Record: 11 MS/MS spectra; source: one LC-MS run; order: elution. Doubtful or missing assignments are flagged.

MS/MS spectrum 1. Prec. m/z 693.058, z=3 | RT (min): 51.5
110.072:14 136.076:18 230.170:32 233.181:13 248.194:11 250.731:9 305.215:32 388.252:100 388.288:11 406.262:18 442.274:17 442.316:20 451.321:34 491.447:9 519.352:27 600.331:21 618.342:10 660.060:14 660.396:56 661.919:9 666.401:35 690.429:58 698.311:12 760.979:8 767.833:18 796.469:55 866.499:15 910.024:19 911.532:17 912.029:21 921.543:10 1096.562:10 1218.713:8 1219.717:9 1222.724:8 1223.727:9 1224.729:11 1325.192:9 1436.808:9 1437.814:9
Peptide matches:
1. (tmtpro)-T(ph)PN(deam)GPNIDK(tmtpro)K(tmtpro) | favoured
Assignments: y1 = 451.321, y2++ = 442.316, y6++ = 661.919, y7++ = 690.429, y9++ = 796.469, b3 = 698.311, b3-H3PO4 = 600.331, b8-H3PO4 = 1096.562, precursor-H3PO4+++ = 660.396, cleaved tag = 305.215

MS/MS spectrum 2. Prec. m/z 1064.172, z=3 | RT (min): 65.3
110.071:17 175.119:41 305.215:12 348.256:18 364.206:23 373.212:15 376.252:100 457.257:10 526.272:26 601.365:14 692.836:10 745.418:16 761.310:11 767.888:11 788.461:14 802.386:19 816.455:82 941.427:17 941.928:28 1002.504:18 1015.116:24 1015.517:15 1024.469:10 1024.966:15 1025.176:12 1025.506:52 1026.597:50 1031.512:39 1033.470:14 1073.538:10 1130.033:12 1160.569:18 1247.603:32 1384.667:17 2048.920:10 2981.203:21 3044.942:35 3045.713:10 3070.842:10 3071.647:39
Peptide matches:
1. (tmtpro)-APQSGAPLPSS(ph)GNEQHSSASIFEHVDR isolated at M+1 | probable
2. (tmtpro)-APQSGAPLPS(ph)SGNEQHSSASIFEHVDR isolated at M+1 | outside chance
The site of the modification is ambiguous.
Modified residues: a TMTpro tag on the N-terminus and phosphorylation on S11; Molecular formula: C126[13C]7H207N38[15N]2O49P; Monoisotopic mass: 3188.4849 Da; Matched intensity: 61%; Residues the ladder does not order: P2-Q3, S4-G5, P7-L8, P9-Q15, S20-I21, F22-E23, H24-D26
Assignments under the best match: y1 = 175.119, y4 = 526.272, y6 = 802.386, y8 = 1002.504, y9 = 1073.538, y10 = 1160.569, y11 = 1247.603, y12 = 1384.667, y12++ = 692.836, b1 = 376.252, b3 = 601.365, b5 = 745.418, b6 = 816.455, b8 = 1026.597, y17-H3PO4++ = 941.427, y19-H3PO4++ = 1033.470, a1 = 348.256, a6 = 788.461, imm H = 110.071, cleaved tag = 305.215, y17-H3PO4++ isotope = 941.928

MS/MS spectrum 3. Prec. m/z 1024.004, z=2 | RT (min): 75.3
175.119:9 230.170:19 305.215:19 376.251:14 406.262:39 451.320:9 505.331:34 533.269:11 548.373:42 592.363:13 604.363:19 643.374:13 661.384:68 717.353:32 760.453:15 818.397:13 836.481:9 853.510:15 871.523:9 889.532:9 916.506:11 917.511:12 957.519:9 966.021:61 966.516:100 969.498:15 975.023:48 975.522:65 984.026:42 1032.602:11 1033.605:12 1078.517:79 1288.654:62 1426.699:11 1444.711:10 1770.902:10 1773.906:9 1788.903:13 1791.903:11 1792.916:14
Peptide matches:
1. (tmtpro)-TVSS(ph)PIPYTPSPSSSR | secure
Modified residues: a TMTpro tag on the N-terminus and phosphorylation on S4; Molecular formula: C80[13C]7H141N20[15N]2O32P; Monoisotopic mass: 2045.9995 Da; Matched intensity: 52%; Species: Mus musculus; Residues the ladder does not order: P5-I6, P7-Y8, P10-S11, P12-S15
Assignments: y1 = 175.119, y5 = 533.269, y7 = 717.353, y8 = 818.397, y10 = 1078.517, y12 = 1288.654, b1 = 406.262, b2 = 505.331, b3 = 592.363, b6 = 969.498, y14-H3PO4 = 1444.711, b4-H3PO4 = 661.384, b6-H3PO4 = 871.523, precursor-H3PO4++ = 975.023, cleaved tag = 305.215, precursor-H3PO4++ isotope = 975.522

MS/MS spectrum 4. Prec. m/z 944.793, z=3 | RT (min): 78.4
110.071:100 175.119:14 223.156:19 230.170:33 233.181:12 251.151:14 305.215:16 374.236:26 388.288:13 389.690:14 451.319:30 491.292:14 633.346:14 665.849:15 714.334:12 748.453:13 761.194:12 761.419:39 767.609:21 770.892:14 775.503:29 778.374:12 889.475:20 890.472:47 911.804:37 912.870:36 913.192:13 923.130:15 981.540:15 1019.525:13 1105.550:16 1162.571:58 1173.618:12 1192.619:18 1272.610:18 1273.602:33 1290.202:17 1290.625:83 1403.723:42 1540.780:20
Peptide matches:
1. (tmtpro)-S(ph)M(ox)QELSTLHIQGSEQPSLTTSR isolated at M+2 | probable
Modified residues: a TMTpro tag on the N-terminus, phosphorylation on S1 and oxidation on M2; Molecular formula: C108[13C]7H194N31[15N]2O45PS; Monoisotopic mass: 2829.3540 Da; Matched intensity: 58%; Species: Mus musculus; Residues the ladder does not order: S1-L8, S13-E14, P16-S21
Assignments: y1 = 175.119, y7 = 761.419, y8 = 889.475, y10 = 1105.550, y11 = 1162.571, y12 = 1290.625, y13 = 1403.723, y14 = 1540.780, y14++ = 770.892, b9++ = 714.334, y12-NH3 = 1273.602, b4-H3PO4 = 778.374, b8-H3PO4 = 1192.619, int(LH-CO) = 223.156, int(LH) = 251.151, imm H = 110.071, cleaved tag = 305.215, y8 isotope = 890.472

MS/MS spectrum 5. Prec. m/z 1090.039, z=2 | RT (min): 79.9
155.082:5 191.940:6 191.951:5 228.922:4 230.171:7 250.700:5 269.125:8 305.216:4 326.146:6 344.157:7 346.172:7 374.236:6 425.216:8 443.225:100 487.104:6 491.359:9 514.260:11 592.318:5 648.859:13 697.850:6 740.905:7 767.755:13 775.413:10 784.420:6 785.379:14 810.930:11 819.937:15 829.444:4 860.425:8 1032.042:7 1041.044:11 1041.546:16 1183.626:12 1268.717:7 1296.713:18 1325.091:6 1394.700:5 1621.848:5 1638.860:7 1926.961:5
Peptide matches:
1. (tmtpro)-S(ph)C(cam)K(tmtpro)SELPSSAPGGGGV isolated at M+1 | uncertain
2. (tmtpro)-SC(cam)K(tmtpro)SELPSS(ph)APGGGGV isolated at M+1 | outside chance
3. (tmtpro)-SC(cam)K(tmtpro)SELPS(ph)SAPGGGGV isolated at M+1 | outside chance
4. (tmtpro)-SC(cam)K(tmtpro)S(ph)ELPSSAPGGGGV isolated at M+1 | outside chance
The site of the modification is ambiguous.
Assignments under the best match: y5 = 346.172, y6 = 443.225, y7 = 514.260, y10 = 785.379, int(PGGG) = 269.125, int(PGGGG) = 326.146, cleaved tag = 305.216

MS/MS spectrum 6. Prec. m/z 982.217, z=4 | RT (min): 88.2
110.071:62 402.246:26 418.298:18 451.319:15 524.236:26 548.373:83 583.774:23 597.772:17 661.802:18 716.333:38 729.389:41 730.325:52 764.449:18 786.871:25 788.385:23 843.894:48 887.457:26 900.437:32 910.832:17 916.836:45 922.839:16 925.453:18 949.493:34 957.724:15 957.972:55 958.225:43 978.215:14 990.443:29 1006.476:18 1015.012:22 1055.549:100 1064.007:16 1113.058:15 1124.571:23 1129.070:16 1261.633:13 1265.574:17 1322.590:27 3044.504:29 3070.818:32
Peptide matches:
1. (tmtpro)-SGHSDSN(deam)GFAGHINLPDLVQQSHS(ph)PAGTPTEGLGR | probable
Modified residues: a TMTpro tag on the N-terminus, deamidation on N7 and phosphorylation on S24; Molecular formula: C157[13C]7H255N48[15N]2O60P; Monoisotopic mass: 3924.8353 Da; Matched intensity: 64%; Species: Mus musculus; Residues the ladder does not order: S1-D5, S6-N7, P16-D17, L18-S24, P25-A26, G27-T28, P29-E31, G32-R35
Assignments: y4 = 402.246, y7 = 729.389, y9 = 887.457, y11 = 1055.549, y20++ = 1064.007, b5 = 788.385, b7 = 990.443, b8++ = 524.236, b9++ = 597.772, b10 = 1265.574, b11 = 1322.590, b11++ = 661.802, b12++ = 730.325, b13++ = 786.871, b14++ = 843.894, b15++ = 900.437, b17++ = 1006.476, y12-H3PO4 = 1124.571, y13-H3PO4 = 1261.633, y20-H3PO4++ = 1015.012, precursor-H3PO4++++ = 957.724, imm H = 110.071, precursor-H3PO4++++ isotope = 957.972, precursor-H3PO4++++ 2nd isotope = 958.225

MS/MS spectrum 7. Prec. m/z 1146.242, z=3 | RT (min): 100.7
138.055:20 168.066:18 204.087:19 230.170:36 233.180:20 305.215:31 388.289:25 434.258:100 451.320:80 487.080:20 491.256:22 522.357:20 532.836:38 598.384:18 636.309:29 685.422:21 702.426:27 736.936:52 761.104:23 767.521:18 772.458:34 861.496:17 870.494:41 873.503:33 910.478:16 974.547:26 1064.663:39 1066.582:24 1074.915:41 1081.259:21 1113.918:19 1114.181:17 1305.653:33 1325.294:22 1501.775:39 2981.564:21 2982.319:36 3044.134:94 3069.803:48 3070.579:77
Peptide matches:
1. (tmtpro)-EPTK(tmtpro)PLES(ph)PTS(ph)PVSNETTSSFK(tmtpro) isolated at M+1 | uncertain
2. (tmtpro)-EPTK(tmtpro)PLES(ph)PTSPVS(ph)NETTSSFK(tmtpro) isolated at M+1 | outside chance
3. (tmtpro)-EPTK(tmtpro)PLESPT(ph)S(ph)PVSN(deam)ETTSSFK(tmtpro) | outside chance
Species: Mus musculus
Assignments under the best match: y1 = 451.320, y2 = 598.384, y3 = 685.422, y4 = 772.458, y5 = 873.503, y6 = 974.547, b1 = 434.258, b4 = 1064.663, b4++ = 532.836, b7++ = 702.426, b8-H3PO4++ = 736.936, cleaved tag = 305.215

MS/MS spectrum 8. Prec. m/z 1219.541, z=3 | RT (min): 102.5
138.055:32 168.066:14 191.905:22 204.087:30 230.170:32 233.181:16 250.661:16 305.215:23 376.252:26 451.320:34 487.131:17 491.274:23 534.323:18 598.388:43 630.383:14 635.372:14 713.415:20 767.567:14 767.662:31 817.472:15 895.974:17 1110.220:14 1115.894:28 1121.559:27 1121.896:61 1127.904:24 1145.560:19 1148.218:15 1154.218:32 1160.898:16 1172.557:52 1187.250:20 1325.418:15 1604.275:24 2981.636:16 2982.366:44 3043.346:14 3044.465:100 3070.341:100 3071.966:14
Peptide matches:
1. (tmtpro)-ASATS(ph)LSGS(ph)DS(ph)ETEGK(tmtpro)QPC(cam)SDDFK(tmtpro) | outside chance
2. (tmtpro)-ASATS(ph)LS(ph)GSDS(ph)ETEGK(tmtpro)QPC(cam)SDDFK(tmtpro) | outside chance
3. (tmtpro)-ASATS(ph)LS(ph)GS(ph)DSETEGK(tmtpro)QPC(cam)SDDFK(tmtpro) | outside chance
4. (tmtpro)-ASATS(ph)LSGSDS(ph)ET(ph)EGK(tmtpro)QPC(cam)SDDFK(tmtpro) | outside chance
The site of the modification is ambiguous.
Assignments under the best match: y1 = 451.320, y2 = 598.388, y3 = 713.415, y7 = 1172.557, b1 = 376.252, b3 = 534.323, b4 = 635.372, b6-H3PO4 = 817.472, cleaved tag = 305.215

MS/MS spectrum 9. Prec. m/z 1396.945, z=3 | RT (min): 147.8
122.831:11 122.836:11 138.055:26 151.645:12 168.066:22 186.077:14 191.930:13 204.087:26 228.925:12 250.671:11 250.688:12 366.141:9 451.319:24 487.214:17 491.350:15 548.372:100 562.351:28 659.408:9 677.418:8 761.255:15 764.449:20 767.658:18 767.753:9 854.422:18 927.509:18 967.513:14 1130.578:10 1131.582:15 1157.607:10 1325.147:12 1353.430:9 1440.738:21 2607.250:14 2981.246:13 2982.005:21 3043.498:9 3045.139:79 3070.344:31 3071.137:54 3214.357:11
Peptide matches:
1. (tmtpro)-SEGFELYNNSAQNGS(ph)PES(ph)PQM(ox)PWTEYSEPK(tmtpro) isolated at M+1 | outside chance
2. (tmtpro)-SEGFELYNNS(ph)AQNGSPES(ph)PQM(ox)PWTEYSEPK(tmtpro) isolated at M+1 | outside chance
3. (tmtpro)-SEGFELYNNS(ph)AQNGS(ph)PESPQM(ox)PWTEYSEPK(tmtpro) isolated at M+1 | outside chance
4. (tmtpro)-SEGFELYNNS(ph)AQN(deam)GS(ph)PESPQM(ox)PWTEYSEPK(tmtpro) | outside chance
Assignments under the best match: y1 = 451.319, y2 = 548.372, y3 = 677.418, y4 = 764.449, y5 = 927.509, y7 = 1157.607, y9 = 1440.738, b5 = 854.422, b6 = 967.513, b7 = 1130.578, y3-H2O = 659.408, b7 isotope = 1131.582

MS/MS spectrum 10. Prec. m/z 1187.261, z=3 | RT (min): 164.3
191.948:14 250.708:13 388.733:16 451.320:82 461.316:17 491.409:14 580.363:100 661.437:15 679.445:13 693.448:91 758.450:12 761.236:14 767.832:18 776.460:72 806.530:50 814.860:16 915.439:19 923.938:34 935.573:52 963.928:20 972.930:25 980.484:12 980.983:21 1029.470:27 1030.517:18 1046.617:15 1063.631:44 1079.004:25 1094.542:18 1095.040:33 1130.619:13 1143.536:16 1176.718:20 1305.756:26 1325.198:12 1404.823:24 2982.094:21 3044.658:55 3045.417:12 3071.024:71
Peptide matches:
1. (tmtpro)-RLSN(deam)GS(ph)IDSTDDT(ph)SQIVELQELLEK(tmtpro) | probable
Modified residues: a TMTpro tag on the N-terminus, deamidation on N4, phosphorylation on S6, phosphorylation on T13 and a TMTpro tag on K25; Molecular formula: C132[13C]14H247N33[15N]4O60P2; Monoisotopic mass: 3558.7240 Da; Matched intensity: 62%; Species: Mus musculus; Residues the ladder does not order: L2-S3, G5-I16
Assignments: y1 = 451.320, y2 = 580.363, y3 = 693.448, y4 = 806.530, y5 = 935.573, y6 = 1063.631, y7 = 1176.718, y8 = 1305.756, y9 = 1404.823, b1 = 461.316, b3 = 661.437, b4 = 776.460, b4++ = 388.733, b4-H2O = 758.450, b8-H3PO4 = 1130.619, b12-H2O++ = 814.860, b15-H3PO4++ = 972.930, b16-H3PO4++ = 1029.470, b17-H3PO4++ = 1079.004, b18-H3PO4++ = 1143.536

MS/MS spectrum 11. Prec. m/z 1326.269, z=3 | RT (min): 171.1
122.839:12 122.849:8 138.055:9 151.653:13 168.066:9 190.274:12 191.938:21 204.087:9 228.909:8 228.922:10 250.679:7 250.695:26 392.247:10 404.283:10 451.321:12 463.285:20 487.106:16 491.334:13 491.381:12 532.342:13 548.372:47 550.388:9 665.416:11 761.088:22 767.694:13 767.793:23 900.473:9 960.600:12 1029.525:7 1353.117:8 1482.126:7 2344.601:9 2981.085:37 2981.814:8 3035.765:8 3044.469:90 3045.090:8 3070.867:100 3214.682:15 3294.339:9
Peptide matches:
1. (tmtpro)-SAPPAGDEPLAETES(ph)ES(ph)EAELAGFS(ph)PVVDVK(tmtpro) | uncertain
2. (tmtpro)-SAPPAGDEPLAET(ph)ESES(ph)EAELAGFS(ph)PVVDVK(tmtpro) | outside chance
3. (tmtpro)-SAPPAGDEPLAET(ph)ES(ph)ESEAELAGFS(ph)PVVDVK(tmtpro) | outside chance
The site of the modification is ambiguous.
Species: Mus musculus
Assignments under the best match: y1 = 451.321, y2 = 550.388, y3 = 665.416, y6 = 960.600, b1 = 392.247, b2 = 463.285, b7 = 900.473, b8 = 1029.525, b28-H2O = 3294.339, a3 = 532.342

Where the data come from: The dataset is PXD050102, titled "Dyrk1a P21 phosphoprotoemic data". Sample species: Mus musculus. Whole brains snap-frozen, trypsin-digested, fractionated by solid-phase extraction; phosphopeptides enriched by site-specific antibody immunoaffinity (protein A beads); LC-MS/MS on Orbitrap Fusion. Conditions of this sample: material: whole brain; time: postnatal day 21; extract: phosphopeptide immunoaffinity enrichment. Digestion was done with trypsin. Note that the data were acquired on Orbitrap Fusion with HCD fragmentation.